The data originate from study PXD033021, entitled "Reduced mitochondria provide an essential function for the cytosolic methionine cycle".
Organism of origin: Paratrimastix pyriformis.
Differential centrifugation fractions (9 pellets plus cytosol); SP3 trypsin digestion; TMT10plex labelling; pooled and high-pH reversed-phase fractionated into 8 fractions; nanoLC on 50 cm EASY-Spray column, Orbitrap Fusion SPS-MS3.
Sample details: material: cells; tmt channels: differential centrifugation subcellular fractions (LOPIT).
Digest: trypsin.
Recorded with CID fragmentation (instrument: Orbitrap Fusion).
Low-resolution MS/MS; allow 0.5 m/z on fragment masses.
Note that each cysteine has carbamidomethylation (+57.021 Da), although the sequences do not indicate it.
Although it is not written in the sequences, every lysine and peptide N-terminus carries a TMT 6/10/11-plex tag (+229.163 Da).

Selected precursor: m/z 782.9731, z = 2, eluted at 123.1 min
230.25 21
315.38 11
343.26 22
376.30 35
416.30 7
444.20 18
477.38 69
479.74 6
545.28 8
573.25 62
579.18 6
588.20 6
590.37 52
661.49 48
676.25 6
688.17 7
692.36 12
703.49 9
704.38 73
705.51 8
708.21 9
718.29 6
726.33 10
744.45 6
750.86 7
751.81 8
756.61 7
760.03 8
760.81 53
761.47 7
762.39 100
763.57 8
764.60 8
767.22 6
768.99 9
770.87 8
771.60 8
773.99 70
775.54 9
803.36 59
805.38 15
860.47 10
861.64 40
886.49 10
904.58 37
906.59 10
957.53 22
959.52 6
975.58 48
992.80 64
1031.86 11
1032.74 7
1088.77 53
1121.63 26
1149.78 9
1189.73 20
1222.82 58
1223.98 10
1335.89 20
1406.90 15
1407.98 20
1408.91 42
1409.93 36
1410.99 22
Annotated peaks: y1 +K = 376.30, y2 +T = 477.38, y3 +I = 590.37, y4 +A = 661.49, y5 +T = 762.39, y6 +V = 861.64, y7 +M = 992.80, y8 +E = 1121.63, y9 +T = 1222.82, b1 +L = 343.26, b2 +T = 444.20, b3 +E = 573.25, b4 +M = 704.38, b5 +V = 803.36, b6 +T = 904.58, b7 +A = 975.58, b8 +I = 1088.77, b9 +T = 1189.73, y5-H2O = 744.45, b6-H2O = 886.49, b7-H2O = 957.53, a1 = 315.38, a2 = 416.30, a3 = 545.28, p-H2O++ = 773.99, b4 13C = 705.51, y5 13C = 763.57, y9 13C = 1223.98
Top candidate: LTEMVTAITK
Estimated confidence: 99%
Formula: C64[13C]8H127N13[15N]2O20S
Error: +0.3 ppm
Explained intensity: 69%
Source protein: Ubiquitin-activating enzyme E1 1 (PAPYR_7230, A0ABQ8UG07)
Protein positions: 991-1000